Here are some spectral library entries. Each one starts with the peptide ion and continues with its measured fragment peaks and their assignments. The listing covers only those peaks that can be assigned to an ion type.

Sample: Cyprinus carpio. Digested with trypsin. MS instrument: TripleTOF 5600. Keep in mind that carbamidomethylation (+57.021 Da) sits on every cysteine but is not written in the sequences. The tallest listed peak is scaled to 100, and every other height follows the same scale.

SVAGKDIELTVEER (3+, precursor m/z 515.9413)
112.087	14	imm. R-NH3
159.111	100	a2+
173.130	19	int(TV-CO)
175.118	26	y1+
201.121	17	int(TV)
304.159	49	y2+
372.186	34	int(AGKD)
433.208	89	y3+
532.272	83	y4+
543.278	14	y9-H2O++
558.294	24	b6+
633.319	94	y5+
671.365	49	b7+
680.353	72	y12++
746.404	73	y6+
782.415	14	b8-H2O+
800.409	40	b8+
875.454	78	y7+
988.536	37	y8+
1103.570	80	y9+
Certainty: very strong

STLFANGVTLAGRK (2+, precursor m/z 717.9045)
120.080	57	imm. F
284.157	28	b3-H2O+
302.171	18	b3+
360.237	10	y3+
449.237	13	b4+
520.273	10	b5+
645.402	53	y6+
744.484	11	y7+
801.496	40	y8+
898.513	16	y9-NH3+
915.536	73	y9+
969.547	18	y10-NH3+
986.578	100	y10+
1133.643	71	y11+
1246.731	8	y12+
Certainty: very strong

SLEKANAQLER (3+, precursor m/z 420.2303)
173.129	83	a2+
175.119	15	y1+
201.121	18	b2+
240.135	31	int(EK-H2O)
258.142	8	int(EK)
304.158	18	y2+
329.179	14	int(EKA)
417.246	83	y3+
511.279	6	b5-H2O+
512.265	12	b5-NH3+
527.297	7	y4-H2O+
528.278	23	y4-NH3+
545.301	42	y4+
616.338	29	y5+
643.345	12	b6+
697.352	5	b7-NH3+
713.348	10	y6-NH3+
714.365	14	b7+
730.384	35	y6+
784.397	21	y7-NH3+
801.419	100	y7+
929.517	7	y8+
1040.550	36	y9-H2O+
1058.563	32	y9+
Certainty: very strong